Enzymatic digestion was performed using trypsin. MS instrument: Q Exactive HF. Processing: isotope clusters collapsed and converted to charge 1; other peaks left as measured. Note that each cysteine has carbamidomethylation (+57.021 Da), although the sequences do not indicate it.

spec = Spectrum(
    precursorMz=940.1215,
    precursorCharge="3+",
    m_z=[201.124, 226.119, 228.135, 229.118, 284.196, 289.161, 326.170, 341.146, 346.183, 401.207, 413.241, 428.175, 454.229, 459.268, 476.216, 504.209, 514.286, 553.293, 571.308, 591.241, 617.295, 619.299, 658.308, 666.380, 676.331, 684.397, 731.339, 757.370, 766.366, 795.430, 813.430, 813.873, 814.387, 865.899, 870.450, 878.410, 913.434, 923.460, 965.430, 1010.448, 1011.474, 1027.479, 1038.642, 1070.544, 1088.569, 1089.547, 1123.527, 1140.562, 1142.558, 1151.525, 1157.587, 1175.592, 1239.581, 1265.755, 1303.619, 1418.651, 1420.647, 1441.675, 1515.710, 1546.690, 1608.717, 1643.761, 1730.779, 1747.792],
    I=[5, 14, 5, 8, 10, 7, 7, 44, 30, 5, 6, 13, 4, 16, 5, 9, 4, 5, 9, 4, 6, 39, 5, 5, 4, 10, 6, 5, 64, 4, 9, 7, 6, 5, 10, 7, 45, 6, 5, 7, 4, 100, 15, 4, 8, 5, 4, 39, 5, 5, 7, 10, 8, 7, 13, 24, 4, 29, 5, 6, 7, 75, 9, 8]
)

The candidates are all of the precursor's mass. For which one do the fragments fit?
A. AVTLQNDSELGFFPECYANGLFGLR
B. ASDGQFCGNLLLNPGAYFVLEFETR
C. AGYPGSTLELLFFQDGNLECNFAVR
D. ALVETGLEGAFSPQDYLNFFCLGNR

D, ALVETGLEGAFSPQDYLNFFCLGNR. How many b and y ions does each candidate match? 1 for A, 0 for B, 1 for C and 24 for D.

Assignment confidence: 99%
What each peak is: int VE-CO (201.124), int PQ (226.119), int LN (228.135), int VE (229.118), b3 (284.196), y2 (289.161), int PQD (341.146), y3 (346.183), b4 (413.241), int SPQD (428.175), y4 (459.268), int PQDY (504.209), b5 (514.286), b6-H2O (553.293), b6 (571.308), int PQDYL (617.295), y5 (619.299), b7-H2O (666.380), b7 (684.397), int PQDYLN (731.339), y6 (766.366), b8-H2O (795.430), b8 (813.430), y13-NH3^2 (813.873), y14^2 (865.899), b9 (870.450), y7 (913.434), y8-NH3 (1010.448), y8 (1027.479), b11-H2O (1070.544), b11 (1088.569), y9-NH3 (1123.527), y9 (1140.562), b12-H2O (1157.587), b12 (1175.592), y10 (1303.619), y11 (1418.651), b15 (1515.710), y12 (1546.690), y13 (1643.761), y14 (1730.779)